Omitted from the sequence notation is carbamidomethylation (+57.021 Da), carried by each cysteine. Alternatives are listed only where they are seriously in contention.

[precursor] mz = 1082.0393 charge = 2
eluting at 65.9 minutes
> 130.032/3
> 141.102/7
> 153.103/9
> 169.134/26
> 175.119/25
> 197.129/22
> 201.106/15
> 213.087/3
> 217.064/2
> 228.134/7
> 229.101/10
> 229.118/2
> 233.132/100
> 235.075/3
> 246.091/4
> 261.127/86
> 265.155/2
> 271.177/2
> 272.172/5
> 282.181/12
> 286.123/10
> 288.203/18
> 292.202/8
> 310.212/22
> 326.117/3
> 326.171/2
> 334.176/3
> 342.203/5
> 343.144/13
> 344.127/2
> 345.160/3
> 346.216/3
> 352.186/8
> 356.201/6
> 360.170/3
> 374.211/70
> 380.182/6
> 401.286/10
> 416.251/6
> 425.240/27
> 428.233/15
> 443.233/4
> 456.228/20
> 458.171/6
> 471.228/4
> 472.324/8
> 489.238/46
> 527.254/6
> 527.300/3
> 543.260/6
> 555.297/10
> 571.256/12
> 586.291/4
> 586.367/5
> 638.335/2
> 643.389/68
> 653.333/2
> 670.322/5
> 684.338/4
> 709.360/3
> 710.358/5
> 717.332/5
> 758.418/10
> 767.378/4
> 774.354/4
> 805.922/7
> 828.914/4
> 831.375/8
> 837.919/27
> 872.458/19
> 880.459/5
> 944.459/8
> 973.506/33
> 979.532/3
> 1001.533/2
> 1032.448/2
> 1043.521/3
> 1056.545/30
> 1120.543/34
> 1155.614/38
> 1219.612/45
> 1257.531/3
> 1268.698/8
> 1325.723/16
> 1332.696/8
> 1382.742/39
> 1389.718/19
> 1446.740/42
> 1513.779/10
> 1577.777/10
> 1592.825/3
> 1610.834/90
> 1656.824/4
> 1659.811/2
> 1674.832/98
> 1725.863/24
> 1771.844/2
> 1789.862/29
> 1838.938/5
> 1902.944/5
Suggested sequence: M(+15.99)LLDPMGGIVM(+15.99)TNDGNAILR
Probability: 99%
Competing matches: none
Elemental formula: C90H155N25O30S3; Matched intensity: 88%; Bond coverage: 18 of 19; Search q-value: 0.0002; Protein match: T-complex protein 1 subunit gamma (CCT3, P49368); Taxon: Homo sapiens; Residues whose order the peaks leave open: M1-L2
Fragment annotation: 175.12 is y1, 288.20 is y2, 401.29 is y3, 472.32 is y4, 586.37 is y5, 643.39 is y6, 758.42 is y7, 872.46 is y8, 973.51 is y9, 1120.54 is y10, 1219.61 is y11, 1332.70 is y12, 1389.72 is y13, 1446.74 is y14, 1577.78 is y15, 1674.83 is y16, 837.92 is y16^2, 1789.86 is y17, 1902.94 is y18, 261.13 is b2, 374.21 is b3, 489.24 is b4, 586.29 is b5, 717.33 is b6, 774.35 is b7, 831.38 is b8, 944.46 is b9, 1043.52 is b10, 271.18 is y2-NH3, 1056.55 is y10-CH4SO, 1155.61 is y11-CH4SO, 1268.70 is y12-CH4SO, 1325.72 is y13-CH4SO, 1382.74 is y14-CH4SO, 1513.78 is y15-CH4SO, 1610.83 is y16-CH4SO, 1656.82 is y16-H2O, 805.92 is y16-CH4SO^2, 828.91 is y16-H2O^2, 1725.86 is y17-CH4SO, 1771.84 is y17-H2O, 1838.94 is y18-CH4SO, 197.13 is b2-CH4SO, 310.21 is b3-CH4SO, 356.20 is b3-H2O, 425.24 is b4-CH4SO, 471.23 is b4-H2O, 653.33 is b6-CH4SO, 710.36 is b7-CH4SO, 767.38 is b8-CH4SO, 880.46 is b9-CH4SO, 979.53 is b10-CH4SO, 233.13 is a2, 346.22 is a3, 201.11 is int PM-CO, 213.09 is int DP, 228.13 is int GGI, 229.10 is int PM, 229.12 is int LD, 246.09 is int MGG, 286.12 is int PMG, 326.17 is int LDP, 342.20 is int LLD, 343.14 is int PMGG, 344.13 is int DPM, 456.23 is int PMGGI, 555.30 is int PMGGIV

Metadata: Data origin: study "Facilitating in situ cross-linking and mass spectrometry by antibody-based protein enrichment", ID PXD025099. The sample material stems from Homo sapiens. The sample: treatment: no cross-linker; extract: anti-CCT antibody immunoprecipitation. Cleavage enzyme: trypsin. The measurements used Q Exactive HF as the mass spectrometer and HCD for fragmentation.